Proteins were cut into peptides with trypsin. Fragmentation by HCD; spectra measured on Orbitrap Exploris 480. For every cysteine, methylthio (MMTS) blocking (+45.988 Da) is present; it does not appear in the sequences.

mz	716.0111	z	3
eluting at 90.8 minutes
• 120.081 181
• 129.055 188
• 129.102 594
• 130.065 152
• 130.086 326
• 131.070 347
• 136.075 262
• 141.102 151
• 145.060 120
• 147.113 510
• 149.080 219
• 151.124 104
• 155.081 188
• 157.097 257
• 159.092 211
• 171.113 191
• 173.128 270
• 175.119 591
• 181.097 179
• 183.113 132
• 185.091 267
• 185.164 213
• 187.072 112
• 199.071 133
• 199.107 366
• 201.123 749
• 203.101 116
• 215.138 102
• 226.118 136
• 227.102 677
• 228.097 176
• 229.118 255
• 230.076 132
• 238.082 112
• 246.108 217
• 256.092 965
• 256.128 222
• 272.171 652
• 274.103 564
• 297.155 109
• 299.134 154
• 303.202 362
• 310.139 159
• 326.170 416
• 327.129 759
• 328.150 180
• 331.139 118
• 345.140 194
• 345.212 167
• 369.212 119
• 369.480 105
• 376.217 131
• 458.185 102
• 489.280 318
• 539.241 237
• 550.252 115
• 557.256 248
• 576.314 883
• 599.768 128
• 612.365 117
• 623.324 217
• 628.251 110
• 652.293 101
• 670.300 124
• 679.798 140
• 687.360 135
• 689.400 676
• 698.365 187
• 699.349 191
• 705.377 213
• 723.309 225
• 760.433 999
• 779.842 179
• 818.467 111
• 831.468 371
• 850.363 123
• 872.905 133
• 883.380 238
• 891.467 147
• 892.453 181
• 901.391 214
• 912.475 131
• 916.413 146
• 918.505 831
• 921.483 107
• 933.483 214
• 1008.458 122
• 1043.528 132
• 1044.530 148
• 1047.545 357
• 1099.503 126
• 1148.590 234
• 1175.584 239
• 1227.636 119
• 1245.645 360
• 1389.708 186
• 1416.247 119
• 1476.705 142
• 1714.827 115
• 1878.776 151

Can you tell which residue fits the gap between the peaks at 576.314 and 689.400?
Gap of 113.086 observed, consistent with residue mass 113.084 for leucine or isoleucine (L/I).

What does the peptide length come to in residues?
22 residues in total.

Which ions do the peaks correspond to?
129.10 = y1-H2O | 130.09 = y1-NH3 | 145.06 = a2 | 147.11 = y1 | 157.10 = internal-GV | 159.09 = immonium W | 171.11 = internal-PT-CO | 173.13 = internal-LS-CO | 181.10 = internal-PT-H2O | 183.11 = internal-LS-H2O | 185.09 = internal-SP | 199.11 = internal-PT | 201.12 = internal-LS | 227.10 = internal-PE | 229.12 = internal-EV | 246.11 = a3 | 256.09 = b3-H2O | 274.10 = b3 | 303.20 = y3 | 310.14 = internal-PTE-H2O | 326.17 = internal-PEV | 327.13 = b4-H2O | 328.15 = internal-PTE | 331.14 = internal-SWG | 345.14 = b4 | 489.28 = y4 | 557.26 = internal-PEVSGS | 576.31 = y5 | 623.32 = y12^2+ | 652.29 = b7-H2O | 670.30 = b7 | 689.40 = y6 | 760.43 = y7 | 831.47 = y8 | 883.38 = b10-H2O | 892.45 = y18-H2O^2+ | 901.39 = b10 | 918.51 = y9 | 1047.55 = y10 | 1099.50 = b12 | 1148.59 = y11 | 1227.64 = y12-H2O | 1245.65 = y12 | 1389.71 = y14

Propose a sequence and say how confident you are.
DGTAPEVSGSPTESAALSWGVK (confidence 99%)

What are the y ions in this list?
y1, y3, y4, y5, y6, y7, y8, y9, y10, y11, y12 and y14.

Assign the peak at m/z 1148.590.
Peak at m/z 1148.590, assigned y11: the last 11 residues (TESAALSWGVK), charge 1+.

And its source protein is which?
Calcium-transporting ATPase (AXG93_4492s1310, A0A176W5D5), residues 532 to 553.

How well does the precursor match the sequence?
The deviation from the calculated m/z of 716.0148 is -5.2 ppm.